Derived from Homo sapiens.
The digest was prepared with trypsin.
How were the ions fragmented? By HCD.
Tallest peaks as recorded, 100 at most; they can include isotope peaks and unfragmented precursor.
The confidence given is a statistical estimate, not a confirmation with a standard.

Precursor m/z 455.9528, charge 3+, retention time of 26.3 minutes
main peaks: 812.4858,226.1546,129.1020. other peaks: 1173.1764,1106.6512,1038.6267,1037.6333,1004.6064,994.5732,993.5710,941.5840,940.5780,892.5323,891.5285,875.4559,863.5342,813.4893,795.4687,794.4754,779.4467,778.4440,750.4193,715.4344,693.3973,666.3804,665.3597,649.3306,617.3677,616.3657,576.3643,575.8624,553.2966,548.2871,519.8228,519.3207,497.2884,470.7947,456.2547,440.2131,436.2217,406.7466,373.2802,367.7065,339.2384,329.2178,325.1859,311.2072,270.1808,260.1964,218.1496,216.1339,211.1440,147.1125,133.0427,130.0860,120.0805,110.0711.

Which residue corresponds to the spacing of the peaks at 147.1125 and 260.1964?
The gap equals 113.0839 and corresponds to leucine or isoleucine (L/I), which has a residue mass of 113.0841.

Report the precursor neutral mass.
1364.837 Da, i.e. (m/z − 1.00728) × 3.

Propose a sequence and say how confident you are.
SKLPKPVQDLIK (99%)

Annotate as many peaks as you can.
- 129.1020: y1-H2O
- 130.0860: y1-NH3
- 147.1125: y1
- 211.1440: internal-LP
- 216.1339: b2
- 226.1546: internal-PK
- 260.1964: y2
- 311.2072: b3-H2O
- 325.1859: internal-PVQ
- 329.2178: b3
- 339.2384: internal-KLP
- 373.2802: y3
- 406.7466: y7^2
- 440.2131: internal-PVQD
- 470.7947: y8^2
- 497.2884: b9^2
- 519.3207: y9^2
- 519.8228: y9^2+i
- 553.2966: internal-PVQDL
- 575.8624: y10^2
- 576.3643: y10^2+i
- 616.3657: y5
- 617.3677: y5+i
- 665.3597: internal-PKPVQD
- 666.3804: internal-PVQDLI
- 715.4344: y6
- 794.4754: y7-H2O
- 812.4858: y7
- 813.4893: y7+i
- 940.5780: y8
- 941.5840: y8+i
- 993.5710: b9
- 994.5732: b9+i
- 1037.6333: y9
- 1106.6512: b10

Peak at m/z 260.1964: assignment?
Peak at m/z 260.1964, assigned y2: the last 2 residues (IK), charge 1+.

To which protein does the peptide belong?
Poly [ADP-ribose] polymerase 1 (PARP1, P09874), residues 663 to 674.

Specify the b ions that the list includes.
b2, b3, b9 and b10.

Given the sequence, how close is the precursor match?
theoretical_mz=455.9537; error=-1.9 ppm.